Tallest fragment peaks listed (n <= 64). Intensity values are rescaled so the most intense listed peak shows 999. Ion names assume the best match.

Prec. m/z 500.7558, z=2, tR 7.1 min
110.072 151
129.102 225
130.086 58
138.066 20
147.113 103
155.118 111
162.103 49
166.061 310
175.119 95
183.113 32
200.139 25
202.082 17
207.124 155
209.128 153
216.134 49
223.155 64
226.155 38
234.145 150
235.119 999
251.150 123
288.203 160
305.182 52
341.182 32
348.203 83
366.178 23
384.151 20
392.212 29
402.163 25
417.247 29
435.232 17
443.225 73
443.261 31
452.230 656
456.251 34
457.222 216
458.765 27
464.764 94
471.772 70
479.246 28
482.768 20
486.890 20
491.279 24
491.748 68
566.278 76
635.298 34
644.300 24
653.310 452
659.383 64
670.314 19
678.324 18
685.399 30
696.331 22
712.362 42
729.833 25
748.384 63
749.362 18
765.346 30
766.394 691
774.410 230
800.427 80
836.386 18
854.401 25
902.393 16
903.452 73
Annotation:
235.119 b2
766.394 y8
452.230 y9++
653.310 y7
129.102 y1-H2O
207.124 a2
110.072 imm(H)
234.145 y2
251.150 internal-HL
147.113 y1
348.203 b3
566.278 y6
443.225 y9-H2O++
903.452 y9
491.748 p-H2O++
223.155 internal-HL-CO
748.384 y8-H2O
130.086 y1-NH3
305.182 y3
216.134 y2-H2O
635.298 y7-H2O
392.212 y4
479.246 y5
854.401 b9
696.331 b7
678.324 b7-H2O
749.362 b8-H2O
836.386 b9-H2O
435.232 b4
Candidates, best first:
#1 PHLSSSSASK, probability 0.99
Modified residues: none
Molecular formula: C41H69N13O16
Monoisotopic mass: 999.4985 Da
Backbone bonds with an ion: 9 of 9
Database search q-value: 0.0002

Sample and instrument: The sample analysed here came from Phaffia rhodozyma. Recorded for this sample: strain: CBS 6938; material: cells; time: 12 h culture; extract: K-ε-GG ubiquitin remnant peptide enrichment. Proteins were proteolysed with trypsin. MS instrument: Q Exactive HF-X | fragmentation: HCD.